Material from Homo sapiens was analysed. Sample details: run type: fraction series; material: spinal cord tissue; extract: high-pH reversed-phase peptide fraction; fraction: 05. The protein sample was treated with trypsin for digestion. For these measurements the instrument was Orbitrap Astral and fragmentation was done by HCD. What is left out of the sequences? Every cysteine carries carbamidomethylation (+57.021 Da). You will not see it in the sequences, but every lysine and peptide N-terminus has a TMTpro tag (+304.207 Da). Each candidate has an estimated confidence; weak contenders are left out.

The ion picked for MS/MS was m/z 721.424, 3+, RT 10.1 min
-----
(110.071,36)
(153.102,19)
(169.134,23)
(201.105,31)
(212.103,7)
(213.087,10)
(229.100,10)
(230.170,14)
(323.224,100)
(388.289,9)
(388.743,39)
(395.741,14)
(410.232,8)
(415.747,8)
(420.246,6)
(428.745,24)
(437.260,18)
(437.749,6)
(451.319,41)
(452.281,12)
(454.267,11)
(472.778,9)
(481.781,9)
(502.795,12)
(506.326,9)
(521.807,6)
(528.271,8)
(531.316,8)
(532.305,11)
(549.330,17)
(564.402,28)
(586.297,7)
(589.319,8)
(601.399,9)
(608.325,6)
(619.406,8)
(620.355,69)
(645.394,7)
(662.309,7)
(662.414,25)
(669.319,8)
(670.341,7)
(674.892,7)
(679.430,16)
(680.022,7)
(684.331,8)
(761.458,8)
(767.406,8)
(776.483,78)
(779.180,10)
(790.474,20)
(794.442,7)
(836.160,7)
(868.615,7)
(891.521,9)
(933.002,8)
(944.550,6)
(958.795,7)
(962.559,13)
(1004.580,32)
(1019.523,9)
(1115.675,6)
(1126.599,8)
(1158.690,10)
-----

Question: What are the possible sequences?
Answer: SR[Deamidated]LQTAPVPMPDLK
Confidence: probable

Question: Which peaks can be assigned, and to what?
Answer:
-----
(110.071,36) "?"
(153.102,19) "?"
(169.134,23) "?"
(201.105,31) "internal PM-CO"
(212.103,7) "?"
(213.087,10) "internal PD"
(229.100,10) "internal PM"
(230.170,14) "?"
(323.224,100) "?"
(388.289,9) "?"
(388.743,39) "y4++"
(395.741,14) "b4++"
(410.232,8) "?"
(415.747,8) "?"
(420.246,6) "?"
(428.745,24) "?"
(437.260,18) "b5-H2O++"
(437.749,6) "b5-NH3++"
(451.319,41) "y1"
(452.281,12) "?"
(454.267,11) "y5++"
(472.778,9) "b6-H2O++"
(481.781,9) "b6++"
(502.795,12) "y6++"
(506.326,9) "?"
(521.807,6) "?"
(528.271,8) "?"
(531.316,8) "b2-H2O"
(532.305,11) "b2-NH3"
(549.330,17) "b2"
(564.402,28) "y2"
(586.297,7) "?"
(589.319,8) "?"
(601.399,9) "?"
(608.325,6) "?"
(619.406,8) "?"
(620.355,69) "?"
(645.394,7) "b3-NH3"
(662.309,7) "?"
(662.414,25) "b3"
(669.319,8) "?"
(670.341,7) "?"
(674.892,7) "?"
(679.430,16) "y3"
(680.022,7) "?"
(684.331,8) "?"
(761.458,8) "?"
(767.406,8) "?"
(776.483,78) "y4"
(779.180,10) "?"
(790.474,20) "b4"
(794.442,7) "?"
(836.160,7) "?"
(868.615,7) "?"
(891.521,9) "b5"
(933.002,8) "?"
(944.550,6) "b6-H2O"
(958.795,7) "?"
(962.559,13) "b6"
(1004.580,32) "y6"
(1019.523,9) "?"
(1115.675,6) "?"
(1126.599,8) "?"
(1158.690,10) "b8"
-----

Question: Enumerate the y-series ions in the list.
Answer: y1, y2, y3, y4, y5 and y6.